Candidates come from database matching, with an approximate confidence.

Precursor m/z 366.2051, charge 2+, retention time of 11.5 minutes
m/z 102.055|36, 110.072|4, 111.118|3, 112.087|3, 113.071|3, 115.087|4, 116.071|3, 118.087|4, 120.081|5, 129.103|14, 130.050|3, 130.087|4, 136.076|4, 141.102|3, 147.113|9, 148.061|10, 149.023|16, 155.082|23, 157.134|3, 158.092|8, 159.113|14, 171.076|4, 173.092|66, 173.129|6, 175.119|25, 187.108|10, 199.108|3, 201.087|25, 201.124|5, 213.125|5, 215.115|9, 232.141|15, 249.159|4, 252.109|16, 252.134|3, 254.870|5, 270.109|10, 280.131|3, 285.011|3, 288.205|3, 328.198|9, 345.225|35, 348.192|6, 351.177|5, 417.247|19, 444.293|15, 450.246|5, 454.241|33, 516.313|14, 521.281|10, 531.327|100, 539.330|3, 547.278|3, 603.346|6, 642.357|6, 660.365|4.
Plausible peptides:
1. AESVLGR (secure, 99%)
Share of listed intensity explained: 58%; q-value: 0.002; Residues the ladder does not order: none
What each peak is: E immonium (102.055), R-NH3 immonium (112.087), y1-NH3 (158.092), int SV-CO (159.113), a2 (173.092), y1 (175.119), int SV (187.108), b2 (201.087), y2-NH3 (215.115), y2 (232.141), b3-H2O (270.109), y3-NH3 (328.198), y3 (345.225), y4 (444.293), y5 (531.327), y6-H2O (642.357), y6 (660.365)

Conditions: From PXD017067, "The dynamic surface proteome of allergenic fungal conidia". Proteins were proteolysed with trypsin. Spectra from Q Exactive.